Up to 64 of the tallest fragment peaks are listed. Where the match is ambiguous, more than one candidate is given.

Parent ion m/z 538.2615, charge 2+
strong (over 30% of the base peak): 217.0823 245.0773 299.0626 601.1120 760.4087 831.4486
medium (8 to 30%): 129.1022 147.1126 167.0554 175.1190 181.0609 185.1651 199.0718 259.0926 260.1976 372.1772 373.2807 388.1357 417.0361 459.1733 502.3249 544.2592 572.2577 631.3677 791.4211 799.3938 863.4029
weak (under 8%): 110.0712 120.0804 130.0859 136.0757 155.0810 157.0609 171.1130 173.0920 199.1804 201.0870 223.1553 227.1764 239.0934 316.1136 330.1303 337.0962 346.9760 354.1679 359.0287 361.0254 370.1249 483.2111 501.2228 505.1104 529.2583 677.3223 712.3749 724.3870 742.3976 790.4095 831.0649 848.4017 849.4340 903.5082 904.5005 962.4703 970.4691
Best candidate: DEAEEELIK
ID confidence: 0.99
Elemental formula: C45H74N10O20
Matched intensity: 56%
Precursor neutral mass: 1074.508 Da
Identified fragments: 129.1022 [y1-H2O]; 130.0859 [y1-NH3]; 147.1126 [y1]; 173.0920 [internal EA-CO]; 199.1804 [internal LI-CO]; 201.0870 [internal EA]; 217.0823 [a2]; 227.1764 [internal LI]; 245.0773 [b2]; 259.0926 [internal EE]; 260.1976 [y2]; 316.1136 [b3]; 330.1303 [internal EAE]; 354.1679 [internal EEL-H2O]; 370.1249 [internal EEE-H2O]; 372.1772 [internal EEL]; 373.2807 [y3]; 388.1357 [internal EEE]; 459.1733 [internal EAEE]; 501.2228 [internal EEEL]; 502.3249 [y4]; 529.2583 [parent-H2O++]; 631.3677 [y5]; 742.3976 [y6-H2O]; 760.4087 [y6]; 831.4486 [y7]

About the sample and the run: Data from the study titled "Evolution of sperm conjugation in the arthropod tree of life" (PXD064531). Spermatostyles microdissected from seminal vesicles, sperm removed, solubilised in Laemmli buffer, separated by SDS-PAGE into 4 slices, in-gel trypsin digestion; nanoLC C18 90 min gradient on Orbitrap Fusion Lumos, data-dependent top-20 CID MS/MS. Sample conditions: organism: Lepyronia quadrangularis; material: spermatostyles (pooled from several males); extract: SDS-PAGE gel slice, in-gel tryptic digest; fraction: gel slice 2. The sample was digested using trypsin. The peptides were measured on Orbitrap Fusion Lumos.